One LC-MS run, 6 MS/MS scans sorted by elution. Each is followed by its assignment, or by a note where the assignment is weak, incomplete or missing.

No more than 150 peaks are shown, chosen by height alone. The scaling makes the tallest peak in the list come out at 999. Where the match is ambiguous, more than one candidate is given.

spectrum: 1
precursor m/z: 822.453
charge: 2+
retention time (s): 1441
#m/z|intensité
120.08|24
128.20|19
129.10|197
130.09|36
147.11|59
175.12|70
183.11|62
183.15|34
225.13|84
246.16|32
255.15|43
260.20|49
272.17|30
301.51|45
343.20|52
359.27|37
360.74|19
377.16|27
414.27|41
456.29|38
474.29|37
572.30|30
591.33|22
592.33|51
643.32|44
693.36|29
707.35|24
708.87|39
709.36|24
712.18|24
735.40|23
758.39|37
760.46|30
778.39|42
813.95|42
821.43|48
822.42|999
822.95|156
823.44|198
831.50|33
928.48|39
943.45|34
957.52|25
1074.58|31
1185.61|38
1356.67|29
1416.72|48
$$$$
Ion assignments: 147.11 = y1 +K; 260.20 = y2 +I; 359.27 = y3 +V; 474.29 = y4 +N[Deamidated]; 760.46 = y7 +GTK; 831.50 = y8 +A; 1074.58 = y10 +NE; 1416.72 = y13 +DVQ; 708.87 = y13++; 758.39 = y14++ +V; 343.20 = b3 +KVD; 643.32 = b12++; 129.10 = y1-H2O; 130.09 = y1-NH3; 1185.61 = y11-NH3; 813.95 = prec-NH3++
First choice: KVDVQNEAGTKN[Deamidated]VIK - almost certain
Modified residues: deamidation on N12
Calculated monoisotopic mass: 1642.8890 Da

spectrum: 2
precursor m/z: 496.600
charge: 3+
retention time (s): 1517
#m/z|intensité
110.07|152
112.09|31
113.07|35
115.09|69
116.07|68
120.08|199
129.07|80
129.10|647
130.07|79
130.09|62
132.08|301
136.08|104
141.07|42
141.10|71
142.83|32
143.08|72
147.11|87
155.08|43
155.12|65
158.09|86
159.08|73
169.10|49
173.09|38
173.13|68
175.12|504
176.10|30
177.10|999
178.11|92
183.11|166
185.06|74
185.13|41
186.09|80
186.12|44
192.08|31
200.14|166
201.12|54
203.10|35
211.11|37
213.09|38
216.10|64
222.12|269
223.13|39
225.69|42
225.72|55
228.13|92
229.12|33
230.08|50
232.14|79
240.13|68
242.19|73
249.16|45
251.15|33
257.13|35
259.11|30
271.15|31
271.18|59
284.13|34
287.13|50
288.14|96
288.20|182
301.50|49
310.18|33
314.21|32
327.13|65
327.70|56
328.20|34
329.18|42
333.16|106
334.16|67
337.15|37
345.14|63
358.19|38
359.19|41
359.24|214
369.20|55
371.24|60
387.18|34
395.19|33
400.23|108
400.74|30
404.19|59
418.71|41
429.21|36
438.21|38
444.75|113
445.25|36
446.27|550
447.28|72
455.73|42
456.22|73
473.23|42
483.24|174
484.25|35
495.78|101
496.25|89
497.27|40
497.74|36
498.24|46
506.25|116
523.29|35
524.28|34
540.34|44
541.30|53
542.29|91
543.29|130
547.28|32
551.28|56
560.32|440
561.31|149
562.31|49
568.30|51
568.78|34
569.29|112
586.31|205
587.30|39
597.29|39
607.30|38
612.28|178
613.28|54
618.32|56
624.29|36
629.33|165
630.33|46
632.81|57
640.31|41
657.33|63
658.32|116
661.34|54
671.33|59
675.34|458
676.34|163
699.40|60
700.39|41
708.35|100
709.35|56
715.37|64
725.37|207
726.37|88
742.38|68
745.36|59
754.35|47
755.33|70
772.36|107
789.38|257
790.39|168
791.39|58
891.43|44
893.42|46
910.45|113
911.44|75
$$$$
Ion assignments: 175.12 = y1 +R; 288.20 = y2 +L; 359.24 = y3 +A; 446.27 = y4 +S; 560.32 = y5 +N; 675.34 = y6 +N[Deamidated]; 789.38 = y7 +N; 395.19 = y7++; 242.19 = b2 +LK; 371.24 = b3 +E; 586.31 = b5 +TN; 699.40 = b6 +L; 657.33 = b12++; 158.09 = y1-NH3; 271.18 = y2-NH3; 543.29 = y5-NH3; 658.32 = y6-NH3; 772.36 = y7-NH3; 569.29 = b5-NH3; 910.45 = b8-H2O; 911.44 = b8-NH3; 455.73 = b8-H2O++; 327.13 = internal ETN-H2O; 329.18 = internal TNL; 345.14 = internal ETN; 359.19 = internal KET; 473.23 = internal KETN; 112.09 = imm(R-NH3); 447.28 = y4 isotope; 676.34 = y6 isotope; 790.39 = y7 isotope; 791.39 = y7 2nd isotope
First choice: LKETNLNN[Deamidated]NSALR - highly likely
Modified residues: deamidation on N8
Calculated monoisotopic mass: 1486.7740 Da

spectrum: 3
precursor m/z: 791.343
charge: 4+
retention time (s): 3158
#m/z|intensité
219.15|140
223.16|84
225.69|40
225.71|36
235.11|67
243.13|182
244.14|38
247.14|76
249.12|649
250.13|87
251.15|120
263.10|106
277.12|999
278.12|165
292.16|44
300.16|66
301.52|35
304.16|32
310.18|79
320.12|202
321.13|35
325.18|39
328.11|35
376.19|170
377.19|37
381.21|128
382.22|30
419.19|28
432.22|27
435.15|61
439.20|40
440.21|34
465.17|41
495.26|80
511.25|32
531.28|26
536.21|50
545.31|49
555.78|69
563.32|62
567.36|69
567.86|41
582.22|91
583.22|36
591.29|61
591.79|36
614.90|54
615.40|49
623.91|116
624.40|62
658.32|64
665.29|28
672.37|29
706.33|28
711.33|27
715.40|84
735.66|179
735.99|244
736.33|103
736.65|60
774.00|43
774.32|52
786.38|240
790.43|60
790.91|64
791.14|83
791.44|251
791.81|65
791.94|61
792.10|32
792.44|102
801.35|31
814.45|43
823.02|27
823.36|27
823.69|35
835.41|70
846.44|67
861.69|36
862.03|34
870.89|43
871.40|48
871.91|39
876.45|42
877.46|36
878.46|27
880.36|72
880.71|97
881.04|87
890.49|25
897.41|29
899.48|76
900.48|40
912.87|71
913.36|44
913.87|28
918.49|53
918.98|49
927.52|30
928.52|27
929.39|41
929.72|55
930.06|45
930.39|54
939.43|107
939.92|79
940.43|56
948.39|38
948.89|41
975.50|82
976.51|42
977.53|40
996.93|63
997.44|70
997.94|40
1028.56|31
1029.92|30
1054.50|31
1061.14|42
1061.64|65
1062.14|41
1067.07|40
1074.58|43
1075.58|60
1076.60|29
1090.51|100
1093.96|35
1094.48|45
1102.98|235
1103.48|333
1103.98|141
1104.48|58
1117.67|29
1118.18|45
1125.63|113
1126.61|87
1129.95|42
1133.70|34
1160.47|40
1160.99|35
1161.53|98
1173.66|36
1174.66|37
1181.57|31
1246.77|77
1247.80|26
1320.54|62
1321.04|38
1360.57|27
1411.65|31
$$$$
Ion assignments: 310.18 = y2 +YK; 381.21 = y3 +A; 711.33 = y7; 897.41 = y8 +W; 1181.57 = y10 +QR; 591.29 = y10++; 1411.65 = y12 +TE; 706.33 = y12++; 870.89 = y15++ +AEE; 939.43 = y16++ +H; 996.93 = y17++ +D; 1102.98 = y19++ +PD; 735.66 = y19+++; 1160.47 = y20++ +D; 774.00 = y20+++; 823.02 = y21+++ +F; 880.36 = y23+++ +GD; 929.39 = y24+++ +F; 277.12 = b2 +FE; 376.19 = b3 +V; 292.16 = y2-H2O; 1093.96 = y19-H2O++; 249.12 = a2; 320.12 = internal FGD; 328.11 = internal DPD; 419.19 = internal VFGD; 435.15 = internal GDFD; 465.17 = internal PDDH; 536.21 = internal PDDHA; 250.13 = a2 isotope; 278.12 = b2 isotope; 321.13 = internal FGD isotope; 382.22 = y3 isotope; 591.79 = y10++ isotope; 823.36 = y21+++ isotope; 823.69 = y21+++ 2nd isotope; 1103.48 = y19++ isotope; 1103.98 = y19++ 2nd isotope; 1104.48 = y19++ 3rd isotope
First choice: FEVFGDFDPDDHAEETEQRWGGTDAYK picked at isotope +1 - almost certain
Modified residues: none
Calculated monoisotopic mass: 3160.3323 Da

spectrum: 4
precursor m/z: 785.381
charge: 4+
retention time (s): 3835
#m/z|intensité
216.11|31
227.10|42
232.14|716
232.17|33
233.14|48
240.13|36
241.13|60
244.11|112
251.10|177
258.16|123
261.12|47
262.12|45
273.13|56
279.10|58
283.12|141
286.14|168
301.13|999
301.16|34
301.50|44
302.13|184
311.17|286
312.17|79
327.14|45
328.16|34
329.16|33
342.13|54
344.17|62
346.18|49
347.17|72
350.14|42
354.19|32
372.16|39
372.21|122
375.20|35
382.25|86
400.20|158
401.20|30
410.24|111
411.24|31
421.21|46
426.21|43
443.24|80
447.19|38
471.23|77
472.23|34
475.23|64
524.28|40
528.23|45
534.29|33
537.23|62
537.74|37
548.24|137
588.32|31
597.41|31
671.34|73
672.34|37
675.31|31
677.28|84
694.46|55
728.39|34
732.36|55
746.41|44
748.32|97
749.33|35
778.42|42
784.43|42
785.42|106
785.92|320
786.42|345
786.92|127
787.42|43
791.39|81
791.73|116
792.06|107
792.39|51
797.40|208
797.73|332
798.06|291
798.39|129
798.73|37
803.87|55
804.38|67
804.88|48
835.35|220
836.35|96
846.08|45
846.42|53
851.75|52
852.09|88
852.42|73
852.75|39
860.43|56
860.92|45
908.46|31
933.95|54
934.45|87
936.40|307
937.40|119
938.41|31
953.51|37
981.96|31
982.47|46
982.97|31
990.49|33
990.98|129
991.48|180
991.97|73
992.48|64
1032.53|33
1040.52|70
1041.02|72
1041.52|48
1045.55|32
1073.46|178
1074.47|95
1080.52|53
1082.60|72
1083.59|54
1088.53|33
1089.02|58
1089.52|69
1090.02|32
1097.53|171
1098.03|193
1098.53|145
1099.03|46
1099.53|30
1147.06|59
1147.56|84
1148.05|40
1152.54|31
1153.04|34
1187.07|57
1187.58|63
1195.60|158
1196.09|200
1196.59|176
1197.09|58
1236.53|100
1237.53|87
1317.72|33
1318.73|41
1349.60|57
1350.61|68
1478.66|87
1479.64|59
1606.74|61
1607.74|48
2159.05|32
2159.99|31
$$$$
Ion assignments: 232.14 = y2 +GR; 347.17 = y3 +N[Deamidated]; 548.24 = y5 +SN; 677.28 = y6 +E; 748.32 = y7 +A; 835.35 = y8 +S; 936.40 = y9 +T; 1073.46 = y10 +H; 537.23 = y10++; 1236.53 = y11 +Y; 1349.60 = y12 +L; 675.31 = y12++; 1478.66 = y13 +E; 1606.74 = y14 +K; 803.87 = y14++; 860.43 = y15++ +I; 933.95 = y16++ +F; 990.98 = y17++ +N; 1040.52 = y18++ +V; 1097.53 = y19++ +N; 1147.06 = y20++ +V; 1195.60 = y21++ +P; 797.40 = y21+++; 851.75 = y22+++ +Y; 301.13 = b3 +GGW; 400.20 = b4 +V; 471.23 = b5 +A; 797.73 = b21+++; 329.16 = y3-H2O; 528.23 = y10-H2O++; 981.96 = y17-H2O++; 982.47 = y17-NH3++; 1088.53 = y19-H2O++; 1089.02 = y19-NH3++; 283.12 = b3-H2O; 1187.07 = b21-H2O++; 273.13 = a3; 443.24 = a5; 216.11 = internal GW-CO; 244.11 = internal GW; 251.10 = internal DY-CO; 261.12 = internal YP; 262.12 = internal NF; 279.10 = internal DY; 286.14 = internal VAD; 311.17 = internal PVN; 328.16 = internal NVN; 350.14 = internal ADY; 375.20 = internal NFI; 410.24 = internal PVNV; 447.19 = internal ADYP; 475.23 = internal NVNF; 524.28 = internal PVNVN; 534.29 = internal KELY; 233.14 = y2 isotope; 302.13 = b3 isotope; 312.17 = internal PVN isotope; 401.20 = b4 isotope; 411.24 = internal PVNV isotope; 472.23 = b5 isotope; 537.74 = y10++ isotope; 749.33 = y7 isotope; 798.06 = b21+++ isotope; 798.39 = b21+++ 2nd isotope; 798.73 = b21+++ 3rd isotope; 804.38 = y14++ isotope; 804.88 = y14++ 2nd isotope; 836.35 = y8 isotope; 934.45 = y16++ isotope; 937.40 = y9 isotope; 938.41 = y9 2nd isotope; 982.97 = y17-NH3++ isotope; 991.48 = y17++ isotope; 991.97 = y17++ 2nd isotope; 992.48 = y17++ 3rd isotope; 1041.02 = y18++ isotope; 1041.52 = y18++ 2nd isotope; 1074.47 = y10 isotope; 1089.52 = y19-NH3++ isotope; 1090.02 = y19-NH3++ 2nd isotope; 1098.03 = y19++ isotope; 1098.53 = y19++ 2nd isotope; 1099.03 = y19++ 3rd isotope; 1147.56 = y20++ isotope; 1187.58 = b21-H2O++ isotope; 1196.09 = y21++ isotope; 1196.59 = y21++ 2nd isotope; 1197.09 = y21++ 3rd isotope; 1237.53 = y11 isotope; 1350.61 = y12 isotope; 1607.74 = y14 isotope
First choice: GGWVADYPVNVNFIKELYHTSAESNN[Deamidated]GR - highly likely; GGWVADYPVNVNFIKELYHTSAESN[Deamidated]NGR - less likely
Same sequence; the site is what is uncertain.
Modified residues: deamidation on N26
Calculated monoisotopic mass: 3137.4843 Da

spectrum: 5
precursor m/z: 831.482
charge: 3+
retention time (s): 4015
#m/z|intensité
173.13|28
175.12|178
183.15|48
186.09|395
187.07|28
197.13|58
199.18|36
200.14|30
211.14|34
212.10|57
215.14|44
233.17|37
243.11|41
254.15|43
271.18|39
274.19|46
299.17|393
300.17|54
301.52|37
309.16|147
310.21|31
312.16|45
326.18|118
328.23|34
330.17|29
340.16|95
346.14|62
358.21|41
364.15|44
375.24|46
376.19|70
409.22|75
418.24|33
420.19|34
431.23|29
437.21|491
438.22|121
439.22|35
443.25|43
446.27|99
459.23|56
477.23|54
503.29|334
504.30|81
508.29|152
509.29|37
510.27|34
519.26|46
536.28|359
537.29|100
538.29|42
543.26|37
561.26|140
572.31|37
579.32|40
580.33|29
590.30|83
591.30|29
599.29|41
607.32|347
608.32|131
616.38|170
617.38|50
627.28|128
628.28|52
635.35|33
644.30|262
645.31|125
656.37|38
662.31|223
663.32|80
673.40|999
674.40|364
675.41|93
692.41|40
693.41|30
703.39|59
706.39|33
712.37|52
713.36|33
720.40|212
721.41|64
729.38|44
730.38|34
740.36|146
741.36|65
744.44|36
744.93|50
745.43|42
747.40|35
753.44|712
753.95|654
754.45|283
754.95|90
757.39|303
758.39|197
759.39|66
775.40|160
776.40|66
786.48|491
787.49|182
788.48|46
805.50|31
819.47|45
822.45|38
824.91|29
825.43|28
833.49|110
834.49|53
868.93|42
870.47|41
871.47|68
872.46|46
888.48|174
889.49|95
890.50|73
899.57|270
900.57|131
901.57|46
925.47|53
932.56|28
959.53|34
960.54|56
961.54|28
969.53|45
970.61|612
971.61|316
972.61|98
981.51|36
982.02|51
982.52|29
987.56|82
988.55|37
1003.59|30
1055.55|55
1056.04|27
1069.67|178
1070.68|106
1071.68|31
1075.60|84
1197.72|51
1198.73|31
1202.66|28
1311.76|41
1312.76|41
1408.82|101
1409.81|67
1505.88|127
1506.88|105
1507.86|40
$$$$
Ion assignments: 175.12 = y1 +R; 274.19 = y2 +V; 375.24 = y3 +T; 503.29 = y5 +GA; 616.38 = y6 +I; 673.40 = y7 +G; 786.48 = y8 +L; 899.57 = y9 +I; 970.61 = y10 +A; 1069.67 = y11 +V; 1197.72 = y12 +Q; 1408.82 = y14 +PN; 1505.88 = y15 +P; 753.44 = y15++; 186.09 = b2 +[Carbamidomethyl]-GA; 299.17 = b3 +L; 561.26 = b5 +FD; 662.31 = b6 +T; 775.40 = b7 +I; 888.48 = b8 +I; 987.56 = b9 +V; 358.21 = y3-NH3; 656.37 = y7-NH3; 744.44 = y15-H2O++; 744.93 = y15-NH3++; 644.30 = b6-H2O; 757.39 = b7-H2O; 870.47 = b8-H2O; 969.53 = b9-H2O; 271.18 = a3; 747.40 = a7; 197.13 = internal VP; 212.10 = internal PN; 215.14 = internal TI; 243.11 = internal NQ; 309.16 = internal PPN; 310.21 = internal IVP; 312.16 = internal DTI-H2O; 328.23 = internal TII; 330.17 = internal DTI; 340.16 = internal PNQ; 346.14 = internal FDT-H2O; 364.15 = internal FDT; 376.19 = internal LFD; 437.21 = internal PPNQ; 443.25 = internal DTII; 477.23 = internal LFDT; 510.27 = internal PNQVA; 536.28 = internal PPNQV; 607.32 = internal PPNQVA; 300.17 = b3 isotope; 438.22 = internal PPNQ isotope; 439.22 = internal PPNQ 2nd isotope; 504.30 = y5 isotope; 537.29 = internal PPNQV isotope; 538.29 = internal PPNQV 2nd isotope; 608.32 = internal PPNQVA isotope; 617.38 = y6 isotope; 645.31 = b6-H2O isotope; 663.32 = b6 isotope; 674.40 = y7 isotope; 675.41 = y7 2nd isotope; 745.43 = y15-NH3++ isotope; 753.95 = y15++ isotope; 754.45 = y15++ 2nd isotope; 754.95 = y15++ 3rd isotope; 758.39 = b7-H2O isotope; 759.39 = b7-H2O 2nd isotope; 776.40 = b7 isotope; 787.49 = y8 isotope; 889.49 = b8 isotope; 890.50 = b8 2nd isotope; 900.57 = y9 isotope; 901.57 = y9 2nd isotope; 971.61 = y10 isotope; 972.61 = y10 2nd isotope; 988.55 = b9 isotope; 1070.68 = y11 isotope; 1071.68 = y11 2nd isotope; 1198.73 = y12 isotope; 1409.81 = y14 isotope; 1506.88 = y15 isotope
First choice: [Carbamidomethyl]-GALFDTIIVPPNQVAILGIGATVR - more likely than not

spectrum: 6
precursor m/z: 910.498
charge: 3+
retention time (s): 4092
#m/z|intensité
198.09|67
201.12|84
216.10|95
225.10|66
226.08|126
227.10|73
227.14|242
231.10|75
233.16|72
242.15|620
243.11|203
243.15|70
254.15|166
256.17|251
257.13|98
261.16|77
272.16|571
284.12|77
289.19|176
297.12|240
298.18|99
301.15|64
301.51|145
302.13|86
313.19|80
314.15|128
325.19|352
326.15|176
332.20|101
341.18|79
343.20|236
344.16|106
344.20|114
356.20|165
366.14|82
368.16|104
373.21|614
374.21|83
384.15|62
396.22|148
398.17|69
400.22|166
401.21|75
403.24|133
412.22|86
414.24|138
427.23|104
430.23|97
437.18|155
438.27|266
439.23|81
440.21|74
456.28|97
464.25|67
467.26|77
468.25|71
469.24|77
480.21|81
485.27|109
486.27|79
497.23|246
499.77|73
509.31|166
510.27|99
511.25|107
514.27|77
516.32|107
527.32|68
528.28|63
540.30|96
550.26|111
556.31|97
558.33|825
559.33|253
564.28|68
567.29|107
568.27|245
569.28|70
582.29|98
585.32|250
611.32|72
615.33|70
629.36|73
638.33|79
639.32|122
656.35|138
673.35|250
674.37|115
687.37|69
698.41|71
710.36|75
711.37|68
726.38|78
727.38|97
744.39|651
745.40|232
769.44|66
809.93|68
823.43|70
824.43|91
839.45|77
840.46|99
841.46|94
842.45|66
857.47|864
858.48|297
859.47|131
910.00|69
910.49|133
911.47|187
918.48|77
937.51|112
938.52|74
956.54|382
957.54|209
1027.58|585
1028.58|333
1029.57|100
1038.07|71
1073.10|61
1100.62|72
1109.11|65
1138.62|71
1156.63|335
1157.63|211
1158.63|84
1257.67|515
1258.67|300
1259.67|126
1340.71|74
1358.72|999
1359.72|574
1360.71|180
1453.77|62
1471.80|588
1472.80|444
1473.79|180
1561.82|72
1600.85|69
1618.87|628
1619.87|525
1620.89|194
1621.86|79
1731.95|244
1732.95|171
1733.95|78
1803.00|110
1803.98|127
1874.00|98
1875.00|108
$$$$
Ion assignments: 373.21 = y3 +PEK; 558.33 = y4 +K[Carbamidomethyl]; 673.35 = y5 +D; 744.39 = y6 +A; 857.47 = y7 +I; 956.54 = y8 +V; 1027.58 = y9 +A; 1156.63 = y10 +E; 1257.67 = y11 +T; 1358.72 = y12 +T; 1471.80 = y13 +L; 1618.87 = y14 +F; 809.93 = y14++; 1731.95 = y15 +L; 1803.00 = y16 +A; 937.51 = y17++ +A; 1073.10 = y20++ +ASI; 272.16 = b3 +SAL; 400.22 = b4 +Q; 726.38 = y6-H2O; 839.45 = y7-H2O; 1138.62 = y10-H2O; 1340.71 = y12-H2O; 1600.85 = y14-H2O; 254.15 = b3-H2O; 497.23 = b5-NH3; 567.29 = b6-H2O; 568.27 = b6-NH3; 638.33 = b7-H2O; 639.32 = b7-NH3; 910.49 = prec+++; 201.12 = internal SI; 227.10 = internal PE; 231.10 = internal TE; 233.16 = internal LF-CO; 242.15 = internal LQ; 243.11 = internal QN; 256.17 = internal IAA; 257.13 = internal NAA; 261.16 = internal LF; 284.12 = internal TEA-H2O; 301.15 = internal DK[Carbamidomethyl]; 302.13 = internal TEA; 313.19 = internal ALQ; 314.15 = internal QNA; 332.20 = internal ALF; 343.20 = internal AASI; 344.16 = internal NAAS; 403.24 = internal AALF; 412.22 = internal K[Carbamidomethyl]PE; 427.23 = internal ALQN; 485.27 = internal IADK[Carbamidomethyl]; 243.15 = internal LQ isotope; 344.20 = internal AASI isotope; 374.21 = y3 isotope; 559.33 = y4 isotope; 745.40 = y6 isotope; 858.48 = y7 isotope; 859.47 = y7 2nd isotope; 957.54 = y8 isotope; 1028.58 = y9 isotope; 1157.63 = y10 isotope; 1158.63 = y10 2nd isotope; 1258.67 = y11 isotope; 1259.67 = y11 2nd isotope; 1359.72 = y12 isotope; 1472.80 = y13 isotope; 1473.79 = y13 2nd isotope; 1619.87 = y14 isotope; 1620.89 = y14 2nd isotope; 1732.95 = y15 isotope; 1733.95 = y15 2nd isotope; 1803.98 = y16 isotope
First choice: SALQNAASIAALFLTTEAVIADK[Carbamidomethyl]PEK - about even; SALQNAASIAALFLTTEAVIADKPE[Carbamidomethyl]K - less likely
Same sequence; the site is what is uncertain.

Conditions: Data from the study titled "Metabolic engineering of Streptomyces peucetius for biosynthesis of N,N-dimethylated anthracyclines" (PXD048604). The sample was obtained from Streptomyces peucetius subsp. caesius. The industrial Streptomyces peucetius strain G001 was engineered with aclarubicin and rhodomycin pathway genes and a dnrS deletion to produce N,N-dimethylated anthracyclines. Label-free quantitative proteomics of the engineered strain MAG304, grown in E1 medium and harvested after 2, 3 or 4 days, was used to check whether the P450 DoxA is abundant enough. Proteins were subjected to digestion with trypsin. Spectra from Q Exactive HF, fragmentation method HCD.